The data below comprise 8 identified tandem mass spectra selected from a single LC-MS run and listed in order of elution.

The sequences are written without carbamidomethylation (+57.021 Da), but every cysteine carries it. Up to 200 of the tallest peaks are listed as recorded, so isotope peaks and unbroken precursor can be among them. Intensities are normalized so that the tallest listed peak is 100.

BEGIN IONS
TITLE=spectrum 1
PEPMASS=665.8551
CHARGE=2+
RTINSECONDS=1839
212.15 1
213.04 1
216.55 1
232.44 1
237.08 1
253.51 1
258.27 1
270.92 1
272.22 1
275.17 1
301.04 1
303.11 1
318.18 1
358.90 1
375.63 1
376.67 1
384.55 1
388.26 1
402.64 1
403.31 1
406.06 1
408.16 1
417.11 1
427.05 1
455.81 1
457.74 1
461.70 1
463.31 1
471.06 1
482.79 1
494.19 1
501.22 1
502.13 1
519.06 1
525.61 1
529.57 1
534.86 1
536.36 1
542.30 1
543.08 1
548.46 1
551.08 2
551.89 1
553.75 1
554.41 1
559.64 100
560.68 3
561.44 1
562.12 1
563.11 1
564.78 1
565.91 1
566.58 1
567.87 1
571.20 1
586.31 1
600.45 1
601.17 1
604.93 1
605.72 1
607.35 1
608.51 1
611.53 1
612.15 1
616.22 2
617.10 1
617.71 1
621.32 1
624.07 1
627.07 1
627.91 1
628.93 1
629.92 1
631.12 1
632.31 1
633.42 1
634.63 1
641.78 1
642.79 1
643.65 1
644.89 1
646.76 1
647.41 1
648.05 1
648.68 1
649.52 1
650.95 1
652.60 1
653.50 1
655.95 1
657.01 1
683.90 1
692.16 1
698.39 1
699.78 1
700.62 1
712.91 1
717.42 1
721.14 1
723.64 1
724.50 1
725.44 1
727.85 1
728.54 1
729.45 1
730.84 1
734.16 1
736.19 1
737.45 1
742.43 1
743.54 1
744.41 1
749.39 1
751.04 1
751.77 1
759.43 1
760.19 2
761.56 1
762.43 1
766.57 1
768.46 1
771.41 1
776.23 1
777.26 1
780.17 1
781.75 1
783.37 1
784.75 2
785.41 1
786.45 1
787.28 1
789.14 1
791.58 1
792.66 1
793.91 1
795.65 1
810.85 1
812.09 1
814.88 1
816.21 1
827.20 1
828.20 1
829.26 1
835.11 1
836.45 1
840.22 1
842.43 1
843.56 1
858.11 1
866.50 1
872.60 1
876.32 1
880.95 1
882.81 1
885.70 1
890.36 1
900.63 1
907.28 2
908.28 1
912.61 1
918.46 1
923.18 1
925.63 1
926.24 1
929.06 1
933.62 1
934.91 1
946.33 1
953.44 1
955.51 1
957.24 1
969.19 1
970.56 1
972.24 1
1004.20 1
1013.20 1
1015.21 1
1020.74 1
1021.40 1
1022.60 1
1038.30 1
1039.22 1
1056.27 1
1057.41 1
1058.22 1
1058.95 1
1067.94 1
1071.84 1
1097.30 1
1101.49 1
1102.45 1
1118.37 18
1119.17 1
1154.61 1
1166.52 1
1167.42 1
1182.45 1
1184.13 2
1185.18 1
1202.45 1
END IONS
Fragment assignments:
m/z 760.19: y6
m/z 1118.37: y9 +PNF
m/z 559.64: y9++
Candidates, best first:
1) VLPNFEENLQK - 0.99

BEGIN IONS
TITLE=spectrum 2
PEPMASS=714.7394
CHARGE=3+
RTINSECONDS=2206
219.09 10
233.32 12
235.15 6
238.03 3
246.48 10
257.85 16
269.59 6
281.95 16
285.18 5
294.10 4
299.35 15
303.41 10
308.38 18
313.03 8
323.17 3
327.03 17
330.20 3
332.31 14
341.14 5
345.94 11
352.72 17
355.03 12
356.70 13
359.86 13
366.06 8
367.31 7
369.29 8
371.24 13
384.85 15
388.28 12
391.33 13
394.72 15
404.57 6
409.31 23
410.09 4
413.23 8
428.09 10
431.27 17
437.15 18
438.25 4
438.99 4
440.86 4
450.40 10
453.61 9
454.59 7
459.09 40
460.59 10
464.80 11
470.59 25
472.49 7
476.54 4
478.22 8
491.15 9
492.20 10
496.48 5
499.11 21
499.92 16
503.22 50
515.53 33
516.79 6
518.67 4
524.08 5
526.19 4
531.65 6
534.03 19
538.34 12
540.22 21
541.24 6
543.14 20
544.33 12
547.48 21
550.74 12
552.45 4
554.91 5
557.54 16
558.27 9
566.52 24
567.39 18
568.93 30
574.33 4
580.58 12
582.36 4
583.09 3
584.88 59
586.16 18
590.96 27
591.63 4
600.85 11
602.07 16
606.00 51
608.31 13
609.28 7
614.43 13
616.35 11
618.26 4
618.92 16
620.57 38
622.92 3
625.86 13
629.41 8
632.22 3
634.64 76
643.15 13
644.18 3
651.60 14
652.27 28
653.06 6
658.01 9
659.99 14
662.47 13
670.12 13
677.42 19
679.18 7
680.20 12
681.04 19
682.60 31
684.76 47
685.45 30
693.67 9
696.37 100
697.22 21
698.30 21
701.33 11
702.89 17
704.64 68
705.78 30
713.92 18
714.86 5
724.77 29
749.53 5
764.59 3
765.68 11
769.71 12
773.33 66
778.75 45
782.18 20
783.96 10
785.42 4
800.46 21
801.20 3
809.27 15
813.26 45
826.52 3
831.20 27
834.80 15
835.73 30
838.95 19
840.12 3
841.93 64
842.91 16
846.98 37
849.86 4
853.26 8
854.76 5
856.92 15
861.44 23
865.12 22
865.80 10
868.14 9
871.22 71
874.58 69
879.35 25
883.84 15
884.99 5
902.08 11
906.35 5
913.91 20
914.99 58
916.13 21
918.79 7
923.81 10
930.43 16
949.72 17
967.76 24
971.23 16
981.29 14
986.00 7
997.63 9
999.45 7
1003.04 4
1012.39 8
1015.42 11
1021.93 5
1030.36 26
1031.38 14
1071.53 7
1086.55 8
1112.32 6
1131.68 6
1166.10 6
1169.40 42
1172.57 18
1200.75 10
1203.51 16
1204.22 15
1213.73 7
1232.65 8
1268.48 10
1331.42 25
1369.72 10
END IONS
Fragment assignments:
m/z 547.48: y5
m/z 773.33: y7 +PE
m/z 874.58: y8 +T
m/z 515.53: y10++ +GV
m/z 682.60: b7
m/z 999.45: b10 +VMS
m/z 634.64: b13++ +IGV
m/z 1369.72: b14 +T
m/z 685.45: b14++
m/z 285.18: a3
Candidates, best first:
1) KIAAQAVVMSIGVTPETSLAR - 0.90

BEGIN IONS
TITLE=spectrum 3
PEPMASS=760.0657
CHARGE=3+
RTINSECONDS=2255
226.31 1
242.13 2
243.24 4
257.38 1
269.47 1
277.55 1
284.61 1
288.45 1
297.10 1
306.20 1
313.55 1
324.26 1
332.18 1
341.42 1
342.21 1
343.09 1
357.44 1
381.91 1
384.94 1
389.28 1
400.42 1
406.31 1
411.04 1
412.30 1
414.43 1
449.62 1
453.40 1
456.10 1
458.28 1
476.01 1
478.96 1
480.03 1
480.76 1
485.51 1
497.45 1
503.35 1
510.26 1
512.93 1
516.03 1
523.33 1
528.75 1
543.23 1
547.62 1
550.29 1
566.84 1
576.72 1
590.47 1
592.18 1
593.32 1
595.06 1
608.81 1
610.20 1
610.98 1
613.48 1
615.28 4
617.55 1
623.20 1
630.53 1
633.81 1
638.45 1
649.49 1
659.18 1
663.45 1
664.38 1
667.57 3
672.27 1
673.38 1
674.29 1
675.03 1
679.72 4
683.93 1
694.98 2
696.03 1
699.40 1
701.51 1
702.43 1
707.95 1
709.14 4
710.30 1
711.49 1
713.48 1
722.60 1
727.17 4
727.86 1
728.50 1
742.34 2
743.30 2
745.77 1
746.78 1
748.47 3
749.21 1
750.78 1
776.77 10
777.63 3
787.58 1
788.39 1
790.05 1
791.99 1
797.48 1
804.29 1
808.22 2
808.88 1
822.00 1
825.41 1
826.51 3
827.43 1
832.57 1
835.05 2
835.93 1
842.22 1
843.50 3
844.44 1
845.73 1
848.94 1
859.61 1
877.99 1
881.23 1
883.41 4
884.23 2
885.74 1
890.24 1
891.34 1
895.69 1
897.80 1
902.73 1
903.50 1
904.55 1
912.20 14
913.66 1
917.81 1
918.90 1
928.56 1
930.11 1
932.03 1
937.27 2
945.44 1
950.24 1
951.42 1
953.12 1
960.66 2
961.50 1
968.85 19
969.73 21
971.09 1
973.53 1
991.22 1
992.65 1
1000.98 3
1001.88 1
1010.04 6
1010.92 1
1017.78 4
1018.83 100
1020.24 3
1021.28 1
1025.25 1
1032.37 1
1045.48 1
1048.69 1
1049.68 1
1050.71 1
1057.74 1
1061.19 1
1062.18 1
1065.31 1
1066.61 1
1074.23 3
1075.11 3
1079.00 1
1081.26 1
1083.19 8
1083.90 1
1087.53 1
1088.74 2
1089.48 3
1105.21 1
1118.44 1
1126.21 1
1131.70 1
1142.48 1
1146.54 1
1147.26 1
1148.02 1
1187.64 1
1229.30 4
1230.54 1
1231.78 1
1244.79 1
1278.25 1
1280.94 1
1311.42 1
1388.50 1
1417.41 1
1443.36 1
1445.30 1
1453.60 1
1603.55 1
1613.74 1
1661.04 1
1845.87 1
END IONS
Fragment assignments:
m/z 1229.30: y10
m/z 615.28: y10++
m/z 727.17: y12++ +SH
m/z 776.77: y13++ +V
m/z 826.51: y14++ +V
m/z 883.41: y15++ +N
m/z 968.85: y17++ +NG
m/z 1018.83: y18++ +V
m/z 1083.19: y19++ +E
m/z 912.20: b9
m/z 1000.98: b18++
m/z 709.14: b7-NH3
m/z 710.30: b7-NH3 isotope
Candidates, best first:
1) IEVNGNVVSHPIEANIWQMK - 0.99

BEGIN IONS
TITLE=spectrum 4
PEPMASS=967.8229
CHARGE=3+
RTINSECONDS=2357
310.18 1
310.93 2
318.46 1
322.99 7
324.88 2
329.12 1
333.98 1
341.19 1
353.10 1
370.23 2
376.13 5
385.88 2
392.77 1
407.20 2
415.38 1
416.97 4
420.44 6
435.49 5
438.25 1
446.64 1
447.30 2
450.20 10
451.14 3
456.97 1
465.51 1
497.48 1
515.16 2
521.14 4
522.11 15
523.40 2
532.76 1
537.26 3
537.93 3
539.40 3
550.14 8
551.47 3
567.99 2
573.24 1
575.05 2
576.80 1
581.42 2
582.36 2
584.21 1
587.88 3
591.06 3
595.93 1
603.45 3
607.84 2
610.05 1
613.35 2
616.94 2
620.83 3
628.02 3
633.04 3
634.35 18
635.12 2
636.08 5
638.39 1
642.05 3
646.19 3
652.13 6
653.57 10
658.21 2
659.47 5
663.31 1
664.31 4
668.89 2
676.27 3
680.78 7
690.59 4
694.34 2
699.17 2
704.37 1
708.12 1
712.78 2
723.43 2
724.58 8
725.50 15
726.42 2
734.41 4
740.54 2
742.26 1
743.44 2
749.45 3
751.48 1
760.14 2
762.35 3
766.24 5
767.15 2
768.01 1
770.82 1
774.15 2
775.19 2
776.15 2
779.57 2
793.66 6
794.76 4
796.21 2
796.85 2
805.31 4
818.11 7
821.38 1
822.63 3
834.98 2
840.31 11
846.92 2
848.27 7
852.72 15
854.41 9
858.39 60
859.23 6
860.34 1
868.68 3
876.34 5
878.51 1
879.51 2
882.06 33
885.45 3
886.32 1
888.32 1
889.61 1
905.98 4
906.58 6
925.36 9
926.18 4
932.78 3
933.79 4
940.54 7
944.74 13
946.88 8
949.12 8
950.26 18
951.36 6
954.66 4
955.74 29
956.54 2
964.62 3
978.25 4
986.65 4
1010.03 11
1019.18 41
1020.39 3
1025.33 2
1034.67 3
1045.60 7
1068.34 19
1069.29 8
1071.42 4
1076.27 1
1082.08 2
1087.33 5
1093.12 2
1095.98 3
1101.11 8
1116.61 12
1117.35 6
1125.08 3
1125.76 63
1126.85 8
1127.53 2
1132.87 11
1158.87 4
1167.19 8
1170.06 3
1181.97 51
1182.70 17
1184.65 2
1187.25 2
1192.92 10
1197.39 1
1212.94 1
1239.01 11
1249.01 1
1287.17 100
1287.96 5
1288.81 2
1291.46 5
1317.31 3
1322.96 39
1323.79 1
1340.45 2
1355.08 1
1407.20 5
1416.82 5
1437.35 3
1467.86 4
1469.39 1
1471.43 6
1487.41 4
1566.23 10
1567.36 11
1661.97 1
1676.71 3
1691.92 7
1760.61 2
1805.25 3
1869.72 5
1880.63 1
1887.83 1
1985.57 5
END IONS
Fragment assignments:
m/z 450.20: y8++
m/z 1416.82: y13
m/z 818.11: y15++ +FA
m/z 868.68: y16++ +T
m/z 954.66: y18++ +GD
m/z 1019.18: y19++ +E
m/z 1068.34: y20++ +V
m/z 1125.76: y21++ +N
m/z 1181.97: y22++ +L
m/z 1239.01: y23++ +I
m/z 1287.17: y24++ +P
m/z 858.39: y24+++
m/z 1322.96: y25++ +A
m/z 882.06: y25+++
m/z 925.36: y26+++ +E
m/z 539.40: b5
m/z 944.74: b18++
m/z 1010.03: y19-H2O++
m/z 1116.61: y21-H2O++
m/z 634.35: b6-H2O or b12++
Candidates, best first:
1) QEAPILNVEGDTFAVSESDEKPSIIGR - 0.99

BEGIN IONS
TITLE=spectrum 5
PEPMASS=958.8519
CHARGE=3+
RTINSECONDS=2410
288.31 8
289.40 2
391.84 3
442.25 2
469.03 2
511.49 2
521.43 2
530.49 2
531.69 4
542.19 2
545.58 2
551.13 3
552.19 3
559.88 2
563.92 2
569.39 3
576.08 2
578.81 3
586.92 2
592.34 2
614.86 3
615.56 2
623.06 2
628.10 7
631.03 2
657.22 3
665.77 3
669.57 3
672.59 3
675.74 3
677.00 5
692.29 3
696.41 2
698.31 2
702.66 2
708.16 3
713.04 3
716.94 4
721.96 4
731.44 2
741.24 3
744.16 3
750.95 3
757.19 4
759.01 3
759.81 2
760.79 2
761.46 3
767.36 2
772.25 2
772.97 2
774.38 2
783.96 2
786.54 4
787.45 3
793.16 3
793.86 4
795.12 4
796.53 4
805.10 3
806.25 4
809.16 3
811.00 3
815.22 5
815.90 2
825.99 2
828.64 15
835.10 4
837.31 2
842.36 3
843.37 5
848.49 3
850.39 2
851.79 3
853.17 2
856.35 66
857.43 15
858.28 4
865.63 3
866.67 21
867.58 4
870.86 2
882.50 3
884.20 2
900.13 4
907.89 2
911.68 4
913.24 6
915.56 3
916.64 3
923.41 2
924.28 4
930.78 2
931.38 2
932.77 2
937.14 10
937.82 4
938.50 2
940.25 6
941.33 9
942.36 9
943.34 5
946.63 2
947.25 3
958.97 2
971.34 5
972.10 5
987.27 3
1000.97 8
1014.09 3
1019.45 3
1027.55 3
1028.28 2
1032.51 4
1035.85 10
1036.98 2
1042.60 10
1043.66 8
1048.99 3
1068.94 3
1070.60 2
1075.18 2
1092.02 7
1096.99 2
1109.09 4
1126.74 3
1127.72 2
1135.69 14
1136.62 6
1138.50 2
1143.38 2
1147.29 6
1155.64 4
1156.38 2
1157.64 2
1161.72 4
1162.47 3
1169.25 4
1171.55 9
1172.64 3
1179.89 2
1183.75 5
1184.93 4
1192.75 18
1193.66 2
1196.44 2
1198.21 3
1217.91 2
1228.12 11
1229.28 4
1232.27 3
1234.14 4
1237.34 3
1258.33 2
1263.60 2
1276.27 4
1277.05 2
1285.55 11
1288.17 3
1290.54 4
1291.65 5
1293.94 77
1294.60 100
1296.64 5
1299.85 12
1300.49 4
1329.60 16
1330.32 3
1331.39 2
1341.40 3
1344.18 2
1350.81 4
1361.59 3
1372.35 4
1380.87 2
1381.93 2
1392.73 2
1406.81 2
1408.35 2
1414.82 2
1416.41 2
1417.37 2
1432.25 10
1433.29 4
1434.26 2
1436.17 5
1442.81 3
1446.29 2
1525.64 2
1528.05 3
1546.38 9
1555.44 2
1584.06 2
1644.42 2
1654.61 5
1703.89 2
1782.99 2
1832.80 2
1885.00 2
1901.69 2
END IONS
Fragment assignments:
m/z 856.35: y7
m/z 1042.60: y9 +SV
m/z 1171.55: y10 +E
m/z 1329.60: y12 +TG
m/z 1442.81: y13 +L
m/z 1035.85: y19++
m/z 1135.69: y21++ +SL
m/z 1192.75: y22++ +N
m/z 828.64: y23+++ +V
m/z 1299.85: y24++ +D
m/z 866.67: y24+++
m/z 692.29: b6
m/z 1032.51: b9 +LKV
m/z 1290.54: b11 +EE
m/z 1361.59: b12 +A
m/z 1294.60: b24++
m/z 1228.12: b23-NH3++ or b23-H2O++
m/z 1285.55: b24-NH3++ or b24-H2O++
m/z 1043.66: y9 isotope
Candidates, best first:
1) LYDVNSLKVEEAALTGESVPVEKDLR - 0.90

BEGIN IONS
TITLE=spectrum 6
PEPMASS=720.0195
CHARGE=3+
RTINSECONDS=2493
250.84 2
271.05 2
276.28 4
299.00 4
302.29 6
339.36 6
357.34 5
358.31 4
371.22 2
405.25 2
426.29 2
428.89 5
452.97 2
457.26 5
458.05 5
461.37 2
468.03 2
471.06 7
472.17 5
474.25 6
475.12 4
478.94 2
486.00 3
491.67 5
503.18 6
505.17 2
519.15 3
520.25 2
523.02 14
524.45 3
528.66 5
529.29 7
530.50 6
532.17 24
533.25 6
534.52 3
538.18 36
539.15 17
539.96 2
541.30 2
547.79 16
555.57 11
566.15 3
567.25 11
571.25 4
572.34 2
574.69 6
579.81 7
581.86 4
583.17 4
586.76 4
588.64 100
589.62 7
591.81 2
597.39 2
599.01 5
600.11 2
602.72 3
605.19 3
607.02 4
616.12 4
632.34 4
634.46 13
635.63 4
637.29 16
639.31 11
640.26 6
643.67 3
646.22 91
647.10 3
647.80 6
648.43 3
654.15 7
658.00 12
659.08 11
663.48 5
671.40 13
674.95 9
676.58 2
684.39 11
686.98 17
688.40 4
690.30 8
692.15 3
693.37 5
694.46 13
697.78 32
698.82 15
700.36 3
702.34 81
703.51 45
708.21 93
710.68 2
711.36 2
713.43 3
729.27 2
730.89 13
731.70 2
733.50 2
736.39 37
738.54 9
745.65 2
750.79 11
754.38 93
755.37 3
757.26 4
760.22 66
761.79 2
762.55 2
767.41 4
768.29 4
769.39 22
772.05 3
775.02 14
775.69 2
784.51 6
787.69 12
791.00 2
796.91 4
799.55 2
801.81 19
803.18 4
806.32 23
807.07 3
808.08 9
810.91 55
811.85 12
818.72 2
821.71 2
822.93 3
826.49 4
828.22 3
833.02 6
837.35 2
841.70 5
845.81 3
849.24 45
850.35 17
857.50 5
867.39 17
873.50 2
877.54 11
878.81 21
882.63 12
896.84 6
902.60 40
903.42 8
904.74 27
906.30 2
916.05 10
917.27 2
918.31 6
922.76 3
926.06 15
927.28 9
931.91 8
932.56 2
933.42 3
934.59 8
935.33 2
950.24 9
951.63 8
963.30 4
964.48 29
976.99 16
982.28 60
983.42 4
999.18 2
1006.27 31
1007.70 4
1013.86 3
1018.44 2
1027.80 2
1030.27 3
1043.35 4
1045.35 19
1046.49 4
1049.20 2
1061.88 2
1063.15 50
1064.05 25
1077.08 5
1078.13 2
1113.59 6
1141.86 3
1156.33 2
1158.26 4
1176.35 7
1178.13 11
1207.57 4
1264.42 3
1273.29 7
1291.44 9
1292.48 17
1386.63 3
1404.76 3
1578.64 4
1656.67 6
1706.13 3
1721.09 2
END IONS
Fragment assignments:
m/z 538.18: y4
m/z 639.31: y5 +T
m/z 754.38: y6 +D
m/z 867.39: y7 +L
m/z 982.28: y8 +D
m/z 904.74: y15++
m/z 708.21: b6
m/z 950.24: b8 +IE
m/z 532.17: b9++ +I
m/z 588.64: b10++ +L
m/z 1291.44: b11 +D
m/z 646.22: b11++
m/z 1404.76: b12 +L
m/z 760.22: b13++ +D
m/z 810.91: b14++ +T
m/z 1006.27: b17++ +PM[Oxidation]F
m/z 690.30: b6-H2O
m/z 1045.35: b9-H2O
m/z 637.29: b11-H2O++
m/z 801.81: b14-H2O++
m/z 539.15: y4 isotope
m/z 640.26: y5 isotope
m/z 755.37: y6 isotope
m/z 983.42: y8 isotope
m/z 1046.49: b9-H2O isotope
Candidates, best first:
1) EYGRSDIEILDLDTPM[Oxidation]FK - 0.99

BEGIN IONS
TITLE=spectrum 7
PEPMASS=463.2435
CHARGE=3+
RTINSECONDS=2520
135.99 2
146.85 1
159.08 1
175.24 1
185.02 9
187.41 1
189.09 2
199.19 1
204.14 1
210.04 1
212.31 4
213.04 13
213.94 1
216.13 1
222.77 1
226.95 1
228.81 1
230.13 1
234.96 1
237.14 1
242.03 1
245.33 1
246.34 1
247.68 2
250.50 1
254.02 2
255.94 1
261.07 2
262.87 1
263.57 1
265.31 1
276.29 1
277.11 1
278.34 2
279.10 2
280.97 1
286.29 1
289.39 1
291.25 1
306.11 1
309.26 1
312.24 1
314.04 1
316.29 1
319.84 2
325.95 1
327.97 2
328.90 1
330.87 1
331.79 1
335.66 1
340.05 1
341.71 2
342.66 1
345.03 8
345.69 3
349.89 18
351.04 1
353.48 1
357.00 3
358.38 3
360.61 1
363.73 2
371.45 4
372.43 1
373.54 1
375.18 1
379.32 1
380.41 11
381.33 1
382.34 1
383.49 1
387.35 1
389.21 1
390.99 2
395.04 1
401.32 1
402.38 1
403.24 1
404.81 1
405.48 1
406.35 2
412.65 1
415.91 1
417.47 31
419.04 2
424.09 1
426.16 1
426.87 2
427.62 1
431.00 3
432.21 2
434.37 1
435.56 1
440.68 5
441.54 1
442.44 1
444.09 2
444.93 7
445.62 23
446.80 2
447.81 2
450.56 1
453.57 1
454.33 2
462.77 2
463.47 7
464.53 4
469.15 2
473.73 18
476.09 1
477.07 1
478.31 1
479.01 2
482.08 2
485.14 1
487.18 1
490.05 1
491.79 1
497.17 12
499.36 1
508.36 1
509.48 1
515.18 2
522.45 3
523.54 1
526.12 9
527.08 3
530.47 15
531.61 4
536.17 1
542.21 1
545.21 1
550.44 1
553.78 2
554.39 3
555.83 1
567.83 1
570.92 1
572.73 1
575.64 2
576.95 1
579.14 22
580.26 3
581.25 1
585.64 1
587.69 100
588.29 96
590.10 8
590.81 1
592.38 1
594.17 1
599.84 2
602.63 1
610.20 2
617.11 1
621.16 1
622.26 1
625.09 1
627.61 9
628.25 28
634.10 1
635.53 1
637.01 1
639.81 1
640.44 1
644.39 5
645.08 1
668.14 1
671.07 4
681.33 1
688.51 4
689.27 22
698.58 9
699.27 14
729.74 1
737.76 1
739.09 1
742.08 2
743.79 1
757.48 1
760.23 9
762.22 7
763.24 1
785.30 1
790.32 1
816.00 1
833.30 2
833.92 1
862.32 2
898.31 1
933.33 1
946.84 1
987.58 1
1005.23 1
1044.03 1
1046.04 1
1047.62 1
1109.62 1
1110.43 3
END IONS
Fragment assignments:
m/z 526.12: y4
m/z 689.27: y5 +Y
m/z 345.03: y5++
m/z 760.23: y6 +A
m/z 380.41: y6++
m/z 588.29: y11++
m/z 213.04: b2 +VL
m/z 497.17: b6
m/z 628.25: b7 +M
m/z 699.27: b8 +A
m/z 349.89: b8++
m/z 862.32: b9 +Y
m/z 482.08: b10++ +T
m/z 1110.43: b11 +F
m/z 579.14: y11-H2O++
m/z 185.02: a2
m/z 473.73: b10-H2O++ or b10-NH3++
m/z 135.99: Y immonium
m/z 527.08: y4 isotope
Candidates, best first:
1) VLIGGGMAYTFMK - 0.99

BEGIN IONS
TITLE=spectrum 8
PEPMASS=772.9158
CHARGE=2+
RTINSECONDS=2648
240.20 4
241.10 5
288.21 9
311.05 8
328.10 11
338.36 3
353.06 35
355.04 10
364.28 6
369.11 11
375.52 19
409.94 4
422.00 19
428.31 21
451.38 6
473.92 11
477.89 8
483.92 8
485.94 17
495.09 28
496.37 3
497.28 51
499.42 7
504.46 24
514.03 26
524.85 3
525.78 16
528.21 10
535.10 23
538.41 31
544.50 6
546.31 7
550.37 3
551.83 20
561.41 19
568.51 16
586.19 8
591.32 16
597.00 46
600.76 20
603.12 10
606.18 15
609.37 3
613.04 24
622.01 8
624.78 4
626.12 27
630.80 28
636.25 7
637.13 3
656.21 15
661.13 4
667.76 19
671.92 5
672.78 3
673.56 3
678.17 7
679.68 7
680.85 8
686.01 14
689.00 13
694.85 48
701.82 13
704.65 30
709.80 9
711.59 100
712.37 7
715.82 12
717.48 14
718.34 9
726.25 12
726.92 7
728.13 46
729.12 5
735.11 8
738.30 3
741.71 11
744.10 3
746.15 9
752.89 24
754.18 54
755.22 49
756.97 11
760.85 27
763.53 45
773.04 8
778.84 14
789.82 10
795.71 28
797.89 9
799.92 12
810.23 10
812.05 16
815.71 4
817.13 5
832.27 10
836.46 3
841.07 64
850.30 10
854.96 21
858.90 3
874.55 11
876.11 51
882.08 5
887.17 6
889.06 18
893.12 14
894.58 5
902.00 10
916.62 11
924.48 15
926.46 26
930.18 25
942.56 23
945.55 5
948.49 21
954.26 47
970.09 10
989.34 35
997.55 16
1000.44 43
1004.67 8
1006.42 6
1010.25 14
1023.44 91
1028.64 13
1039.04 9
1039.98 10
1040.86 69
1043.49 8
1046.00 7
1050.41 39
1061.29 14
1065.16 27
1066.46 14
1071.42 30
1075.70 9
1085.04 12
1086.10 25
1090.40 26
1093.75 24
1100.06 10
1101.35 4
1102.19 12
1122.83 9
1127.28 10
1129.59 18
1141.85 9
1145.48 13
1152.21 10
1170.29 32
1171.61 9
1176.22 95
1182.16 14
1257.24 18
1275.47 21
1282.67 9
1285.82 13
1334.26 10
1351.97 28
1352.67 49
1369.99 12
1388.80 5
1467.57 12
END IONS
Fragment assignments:
m/z 603.12: y5
m/z 1061.29: y9
m/z 1176.22: y10 +D
m/z 1275.47: y11 +V
m/z 694.85: y12++ +I
m/z 744.10: y13++ +V
m/z 369.11: b4
m/z 483.92: b5 +D
m/z 597.00: b6 +I
m/z 841.07: b8 +DE
m/z 1170.29: b11 +TVE
m/z 1257.24: b12 +S
m/z 485.94: y4-H2O
m/z 1152.21: b11-H2O
m/z 763.53: precursor-H2O++
Candidates, best first:
1) GVIVDIDETVESIR - 0.99

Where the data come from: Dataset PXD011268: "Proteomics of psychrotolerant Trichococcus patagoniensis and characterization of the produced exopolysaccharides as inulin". Biological source: Trichococcus patagoniensis. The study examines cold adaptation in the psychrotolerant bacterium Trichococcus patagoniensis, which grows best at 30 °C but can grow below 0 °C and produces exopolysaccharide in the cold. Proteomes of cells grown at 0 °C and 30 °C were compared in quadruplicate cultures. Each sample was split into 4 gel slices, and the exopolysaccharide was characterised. Experimental condition: strain: DSM 18806T; material: cells; treatment: growth at 30 °C; extract: French press lysate, in-gel tryptic digest; fraction: gel slice b. Digestion enzyme: trypsin. Fragmentation by CID; spectra measured on LTQ Orbitrap. Fragment m/z values are accurate only to about 0.5.